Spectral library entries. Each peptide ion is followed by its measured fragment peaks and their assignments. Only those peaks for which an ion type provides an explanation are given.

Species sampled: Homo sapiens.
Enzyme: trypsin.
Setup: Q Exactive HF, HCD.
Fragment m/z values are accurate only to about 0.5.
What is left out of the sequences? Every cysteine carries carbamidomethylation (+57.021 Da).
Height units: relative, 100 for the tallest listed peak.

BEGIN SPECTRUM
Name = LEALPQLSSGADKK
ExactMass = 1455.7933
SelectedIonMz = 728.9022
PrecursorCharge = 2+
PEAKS
129.1|23 [y1-H2O+]
147.2|8 [y1+]
215.2|19 [a2+]
243.1|90 [b2+]
257.1|10 [y2-H2O+]
275.2|13 [y2+]
314.2|85 [b3+]
515.9|22 [y10++]
518.3|9 [y5+]
605.3|12 [y6+]
692.3|18 [y7+]
805.5|24 [y8+]
916.4|8 [y9-NH3+]
933.4|7 [y9+]
1012.6|9 [y10-H2O+]
1030.5|100 [y10+]
1031.5|23 [y10+ isotope]
END SPECTRUM
Assignment confidence: secure, 99%